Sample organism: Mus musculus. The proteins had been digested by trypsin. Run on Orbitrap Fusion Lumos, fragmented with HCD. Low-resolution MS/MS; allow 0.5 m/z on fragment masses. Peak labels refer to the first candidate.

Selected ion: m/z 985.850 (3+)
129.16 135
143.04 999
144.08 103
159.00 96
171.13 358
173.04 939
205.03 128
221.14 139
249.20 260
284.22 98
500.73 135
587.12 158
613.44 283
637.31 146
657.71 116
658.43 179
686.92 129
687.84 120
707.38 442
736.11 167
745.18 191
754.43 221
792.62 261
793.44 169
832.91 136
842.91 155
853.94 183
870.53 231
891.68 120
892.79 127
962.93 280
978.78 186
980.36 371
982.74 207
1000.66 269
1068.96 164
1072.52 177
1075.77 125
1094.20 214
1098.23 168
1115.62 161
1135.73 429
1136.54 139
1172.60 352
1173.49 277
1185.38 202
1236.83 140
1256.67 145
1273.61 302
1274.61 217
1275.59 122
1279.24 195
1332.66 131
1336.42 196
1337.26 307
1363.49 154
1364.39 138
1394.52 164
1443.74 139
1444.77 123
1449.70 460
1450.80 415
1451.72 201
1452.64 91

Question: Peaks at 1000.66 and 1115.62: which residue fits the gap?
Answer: That is a gap of 114.96, so it matches aspartate (D) (residue mass 115.03).

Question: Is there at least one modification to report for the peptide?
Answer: No, none to report.

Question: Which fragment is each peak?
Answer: {"129.16": "y1-H2O", "143.04": "a2", "171.13": "b2", "284.22": "b3", "613.44": "y6", "686.92": "y14++", "707.38": "b13++", "792.62": "b15++", "891.68": "y26+++", "892.79": "b17++", "978.78": "b19++", "1000.66": "y10", "1115.62": "y11", "1135.73": "y22++", "1172.60": "y12", "1173.49": "y12 iso1", "1185.38": "y23++", "1256.67": "y13-NH3", "1273.61": "y13", "1274.61": "y13 iso1", "1279.24": "y25++", "1332.66": "b27-NH3++ or b27-H2O++", "1443.74": "y15", "1444.77": "y15 iso1", "1449.70": "y28++"}

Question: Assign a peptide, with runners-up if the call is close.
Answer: GIIDSTVSEQRQVVAVTGDGTNDGPALKK [0.99]

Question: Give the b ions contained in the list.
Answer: b2, b3, b13, b15, b17 and b19.

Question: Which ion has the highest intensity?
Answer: That peak, m/z 143.04, is a2: the first 2 residues (GI), charge 1+, minus CO.